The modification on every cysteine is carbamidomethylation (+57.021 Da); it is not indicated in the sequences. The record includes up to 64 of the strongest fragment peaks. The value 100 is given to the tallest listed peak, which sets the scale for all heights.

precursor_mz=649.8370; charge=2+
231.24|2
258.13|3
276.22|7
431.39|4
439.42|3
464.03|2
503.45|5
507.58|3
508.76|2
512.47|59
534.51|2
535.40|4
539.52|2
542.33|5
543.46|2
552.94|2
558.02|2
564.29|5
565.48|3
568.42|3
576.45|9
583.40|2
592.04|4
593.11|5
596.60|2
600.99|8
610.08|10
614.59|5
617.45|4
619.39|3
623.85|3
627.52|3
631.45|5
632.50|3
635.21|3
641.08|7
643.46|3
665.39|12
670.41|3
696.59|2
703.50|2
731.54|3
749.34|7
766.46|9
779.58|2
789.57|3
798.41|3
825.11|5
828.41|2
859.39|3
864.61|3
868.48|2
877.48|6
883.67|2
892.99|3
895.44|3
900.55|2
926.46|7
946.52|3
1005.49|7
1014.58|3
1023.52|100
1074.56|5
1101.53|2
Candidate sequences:
1) FKPCTPHGVQK: confident, 99%
Molecular formula: C58H91N17O15S | Calculated mass: 1297.6601 Da | Mass error: -0.5 ppm | Bond coverage: 7 of 10 | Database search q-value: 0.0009 | Residues whose order the peaks leave open: G8-K11
Peak annotations:
231.24|2 ?
258.13|3 ?
276.22|7 b2
431.39|4 y4
439.42|3 ?
464.03|2 ?
503.45|5 ?
507.58|3 ?
508.76|2 ?
512.47|59 y9^2+
534.51|2 ?
535.40|4 ?
539.52|2 ?
542.33|5 ?
543.46|2 ?
552.94|2 ?
558.02|2 ?
564.29|5 ?
565.48|3 ?
568.42|3 y5
576.45|9 y10^2+
583.40|2 ?
592.04|4 ?
593.11|5 ?
596.60|2 ?
600.99|8 ?
610.08|10 ?
614.59|5 ?
617.45|4 ?
619.39|3 ?
623.85|3 ?
627.52|3 ?
631.45|5 ?
632.50|3 ?
635.21|3 ?
641.08|7 ?
643.46|3 ?
665.39|12 y6
670.41|3 ?
696.59|2 ?
703.50|2 ?
731.54|3 ?
749.34|7 ?
766.46|9 y7
779.58|2 ?
789.57|3 ?
798.41|3 ?
825.11|5 ?
828.41|2 ?
859.39|3 ?
864.61|3 ?
868.48|2 b7
877.48|6 ?
883.67|2 ?
892.99|3 ?
895.44|3 ?
900.55|2 ?
926.46|7 y8
946.52|3 ?
1005.49|7 y9-H2O
1014.58|3 ?
1023.52|100 y9
1074.56|5 ?
1101.53|2 ?

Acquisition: The study cultivates the Antarctic nanohaloarchaeon Candidatus Nanohaloarchaeum antarcticus and shows it depends on the haloarchaeal host Halorubrum lacusprofundi. Proteomics of an enrichment co-culture rich in the nanohaloarchaeon assessed its metabolic pathways and the very large SPEARE protein. Protein from one culture was separated by gel electrophoresis into molecular-weight slices, and each slice was analysed. Conditions of this sample: run type: fraction series; organism: Candidatus Nanohaloarchaeum antarcticus with Halorubrum lacusprofundi (enrichment co-culture); material: cells (whole cell protein extract); extract: SDS-PAGE gel slice, in-gel trypsin digest; fraction: gel slice below 52 kDa. Cleaved with trypsin. Mass spectrometer used: Orbitrap Fusion Lumos. Fragment m/z values are accurate only to about 0.5.